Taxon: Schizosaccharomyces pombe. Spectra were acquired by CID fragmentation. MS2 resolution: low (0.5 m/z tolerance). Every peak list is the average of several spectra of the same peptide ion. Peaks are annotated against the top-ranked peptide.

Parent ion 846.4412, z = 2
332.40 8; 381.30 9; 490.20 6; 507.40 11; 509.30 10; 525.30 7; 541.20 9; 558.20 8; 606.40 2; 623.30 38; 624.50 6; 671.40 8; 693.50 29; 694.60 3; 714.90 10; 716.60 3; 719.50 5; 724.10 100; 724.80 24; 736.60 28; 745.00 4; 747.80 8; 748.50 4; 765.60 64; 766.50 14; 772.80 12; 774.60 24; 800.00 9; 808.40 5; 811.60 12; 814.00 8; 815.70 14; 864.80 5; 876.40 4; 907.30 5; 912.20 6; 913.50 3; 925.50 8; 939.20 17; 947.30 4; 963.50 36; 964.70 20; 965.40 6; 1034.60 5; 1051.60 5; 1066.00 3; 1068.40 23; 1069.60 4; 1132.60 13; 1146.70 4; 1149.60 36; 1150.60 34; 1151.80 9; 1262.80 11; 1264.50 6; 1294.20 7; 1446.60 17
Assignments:
381.30 → y(3)
509.30 → y(4)
623.30 → y(5)
736.60 → y(6)
963.50 → y(8)
1149.60 → y(9)
1262.80 → y(10)
1446.60 → y(12)
724.10 → y(12)++
774.60 → y(13)++
606.40 → y(5)-NH3
719.50 → y(6)-NH3
1132.60 → y(9)-NH3
714.90 → y(12)-H2O++
765.60 → y(13)-H2O++
525.30 → b(6)-H2O
1051.60 → b(10)-H2O
Putative IDs:
  GSTPSLWNLLNQFSK (very strong)
Modified residues: none; Calculated mass: 1690.8679 Da; Cleavages seen: 9 of 14; Protein: Midasin (mdn1, O94248); Position in protein: 2308-2322; Taxon: Schizosaccharomyces pombe; Order not shown by the fragments: G1-S2, P4-S5, N8-L9, F13-K15